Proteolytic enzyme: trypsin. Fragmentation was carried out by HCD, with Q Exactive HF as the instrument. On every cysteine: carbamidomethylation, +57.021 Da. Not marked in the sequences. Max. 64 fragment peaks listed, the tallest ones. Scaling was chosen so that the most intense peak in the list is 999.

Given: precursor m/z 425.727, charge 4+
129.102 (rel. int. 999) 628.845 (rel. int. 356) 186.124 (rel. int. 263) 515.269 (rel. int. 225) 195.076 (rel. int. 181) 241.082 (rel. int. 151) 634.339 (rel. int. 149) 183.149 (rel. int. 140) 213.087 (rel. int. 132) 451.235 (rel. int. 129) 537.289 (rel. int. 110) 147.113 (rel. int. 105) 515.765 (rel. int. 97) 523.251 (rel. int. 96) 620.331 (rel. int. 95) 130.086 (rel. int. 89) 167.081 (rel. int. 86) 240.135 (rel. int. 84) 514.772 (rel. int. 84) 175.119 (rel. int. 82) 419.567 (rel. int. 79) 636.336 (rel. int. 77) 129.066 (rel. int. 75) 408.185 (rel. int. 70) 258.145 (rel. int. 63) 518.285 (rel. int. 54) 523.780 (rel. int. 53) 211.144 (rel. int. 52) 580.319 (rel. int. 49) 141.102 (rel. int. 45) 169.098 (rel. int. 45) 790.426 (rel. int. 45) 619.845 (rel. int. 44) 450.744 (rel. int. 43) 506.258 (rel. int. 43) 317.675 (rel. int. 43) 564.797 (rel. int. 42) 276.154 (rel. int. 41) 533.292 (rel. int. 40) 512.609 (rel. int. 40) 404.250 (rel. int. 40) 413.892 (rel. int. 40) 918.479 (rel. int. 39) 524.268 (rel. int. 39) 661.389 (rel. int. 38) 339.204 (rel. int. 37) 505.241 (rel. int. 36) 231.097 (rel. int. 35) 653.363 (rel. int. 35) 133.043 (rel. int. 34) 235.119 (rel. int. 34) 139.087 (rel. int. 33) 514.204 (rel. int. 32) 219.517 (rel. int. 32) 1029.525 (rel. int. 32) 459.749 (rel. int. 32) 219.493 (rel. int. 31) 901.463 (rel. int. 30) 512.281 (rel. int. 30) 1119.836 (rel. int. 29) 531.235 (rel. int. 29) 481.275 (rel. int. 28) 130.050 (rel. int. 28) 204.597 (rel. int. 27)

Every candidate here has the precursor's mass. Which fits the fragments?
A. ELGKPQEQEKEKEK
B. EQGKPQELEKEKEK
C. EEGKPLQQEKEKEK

It's C: EEGKPLQQEKEKEK. Matched fragment ions of the b and y series: 10 for A, 6 for B and 13 for C.

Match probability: 0.99
Labelled peaks:
* 129.102 = y_1-H2O
* 130.086 = y_1-NH3
* 147.113 = y_1
* 231.097 = a_2
* 241.082 = b_2-H2O
* 258.145 = y_2-H2O
* 276.154 = y_2
* 339.204 = PLQ internal
* 404.250 = y_3
* 419.567 = y_10^3
* 450.744 = y_7-H2O^2
* 451.235 = y_7-NH3^2
* 459.749 = y_7^2
* 481.275 = y_12^3
* 514.772 = y_8-H2O^2
* 515.269 = y_8-NH3^2
* 523.251 = b_5-H2O
* 523.780 = y_8^2
* 533.292 = y_4
* 580.319 = y_9^2
* 619.845 = y_10-H2O^2
* 620.331 = y_10-NH3^2
* 628.845 = y_10^2
* 636.336 = b_6-H2O
* 661.389 = y_5
* 790.426 = y_6
* 901.463 = y_7-NH3
* 918.479 = y_7
* 1029.525 = y_8-NH3